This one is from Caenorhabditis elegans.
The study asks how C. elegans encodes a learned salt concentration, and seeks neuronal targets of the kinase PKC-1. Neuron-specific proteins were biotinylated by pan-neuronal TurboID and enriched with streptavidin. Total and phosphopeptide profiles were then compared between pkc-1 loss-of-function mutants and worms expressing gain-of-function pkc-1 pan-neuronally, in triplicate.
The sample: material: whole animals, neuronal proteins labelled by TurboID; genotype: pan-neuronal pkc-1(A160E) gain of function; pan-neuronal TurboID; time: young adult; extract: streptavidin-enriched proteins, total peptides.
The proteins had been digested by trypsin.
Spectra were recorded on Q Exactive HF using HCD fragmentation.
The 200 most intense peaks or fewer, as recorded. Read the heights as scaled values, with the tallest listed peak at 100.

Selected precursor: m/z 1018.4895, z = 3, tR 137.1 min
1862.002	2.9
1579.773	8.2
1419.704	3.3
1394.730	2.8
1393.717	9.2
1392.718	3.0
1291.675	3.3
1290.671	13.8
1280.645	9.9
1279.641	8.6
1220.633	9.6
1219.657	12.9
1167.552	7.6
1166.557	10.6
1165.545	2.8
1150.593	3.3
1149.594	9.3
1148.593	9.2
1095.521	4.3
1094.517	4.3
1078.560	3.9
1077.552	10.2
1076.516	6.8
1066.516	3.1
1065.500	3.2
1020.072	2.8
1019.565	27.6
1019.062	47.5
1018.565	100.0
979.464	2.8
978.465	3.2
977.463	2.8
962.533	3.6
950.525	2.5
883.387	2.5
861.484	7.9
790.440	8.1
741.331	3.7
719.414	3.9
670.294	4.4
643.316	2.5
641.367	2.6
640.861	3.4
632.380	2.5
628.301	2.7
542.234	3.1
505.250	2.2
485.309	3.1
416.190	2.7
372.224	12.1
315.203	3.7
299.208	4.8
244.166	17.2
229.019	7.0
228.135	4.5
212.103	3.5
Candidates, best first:
  LGGVSSGSYSQAPNSGWQAAADTAASFIGAPK	90%
Modifications: none
Calculated mass: 3052.4526 Da
Cleavages seen: 14 of 31
Source protein: Aspartic protease 10 (hrg-7, Q18020)
Protein positions: 297-328
Precursor neutral mass: 3052.447 Da
Order taken from the database: L1-G3, V4-A12, P13-Q18, P31-K32
Assignments: 212.103 internal PN; 228.135 b3; 244.166 y2; 315.203 y3; 372.224 y4; 485.309 y5; 542.234 internal PNSGW; 632.380 y6; 670.294 internal PNSGWQ; 719.414 y7; 790.440 y8; 861.484 y9; 962.533 y10; 1066.516 a12; 1077.552 y11; 1078.560 y11 isotope; 1094.517 b12; 1095.521 b12 isotope; 1148.593 y12; 1149.594 y12 isotope; 1150.593 y12 2nd isotope; 1290.671 y14; 1291.675 y14 isotope